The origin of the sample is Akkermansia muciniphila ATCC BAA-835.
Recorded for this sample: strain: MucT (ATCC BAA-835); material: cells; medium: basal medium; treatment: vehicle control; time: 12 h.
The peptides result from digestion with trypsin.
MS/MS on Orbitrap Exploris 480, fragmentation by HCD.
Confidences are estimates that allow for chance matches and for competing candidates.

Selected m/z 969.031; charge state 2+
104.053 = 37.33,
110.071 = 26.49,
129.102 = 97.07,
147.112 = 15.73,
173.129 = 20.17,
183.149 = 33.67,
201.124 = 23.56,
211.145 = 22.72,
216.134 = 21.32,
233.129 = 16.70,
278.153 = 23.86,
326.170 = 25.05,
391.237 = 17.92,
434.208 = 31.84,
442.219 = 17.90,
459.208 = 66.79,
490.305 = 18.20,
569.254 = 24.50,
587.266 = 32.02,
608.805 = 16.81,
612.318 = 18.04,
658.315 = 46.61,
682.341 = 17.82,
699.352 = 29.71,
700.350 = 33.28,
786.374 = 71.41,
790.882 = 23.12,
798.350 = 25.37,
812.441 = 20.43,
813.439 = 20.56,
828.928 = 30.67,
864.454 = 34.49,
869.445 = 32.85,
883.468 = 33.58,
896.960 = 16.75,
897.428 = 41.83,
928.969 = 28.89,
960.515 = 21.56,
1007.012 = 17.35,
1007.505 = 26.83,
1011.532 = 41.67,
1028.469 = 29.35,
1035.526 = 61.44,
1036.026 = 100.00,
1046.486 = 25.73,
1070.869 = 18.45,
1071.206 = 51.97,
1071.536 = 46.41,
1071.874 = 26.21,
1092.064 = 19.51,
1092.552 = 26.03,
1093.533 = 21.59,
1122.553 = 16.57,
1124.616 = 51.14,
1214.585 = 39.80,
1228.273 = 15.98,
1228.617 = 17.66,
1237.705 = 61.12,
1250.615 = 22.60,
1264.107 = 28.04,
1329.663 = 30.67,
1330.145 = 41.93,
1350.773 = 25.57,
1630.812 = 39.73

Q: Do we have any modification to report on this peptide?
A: No, there is none to report.

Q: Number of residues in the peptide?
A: It has 18 residues.

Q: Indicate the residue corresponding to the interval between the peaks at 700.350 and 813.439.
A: Observed 113.089, residue mass 113.084, matched to leucine or isoleucine (L/I).

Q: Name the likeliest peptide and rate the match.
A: TVEDAAILLQAISGHDRK
Confidence in the match: 99%

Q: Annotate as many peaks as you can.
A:
- 129.102: y1-H2O
- 1237.705: y11
- 1124.616: y10
- 1011.532: y9
- 883.468: y8
- 700.350: b7
- 587.266: b6
- 699.352: y6
- 110.071: Imm-H
- 1350.773: y12
- 569.254: b6-H2O
- 201.124: b2
- 960.515: p-NH3^2+
- 813.439: b8
- 812.441: y7
- 173.129: a2
- 612.318: y5
- 682.341: b7-H2O
- 147.112: y1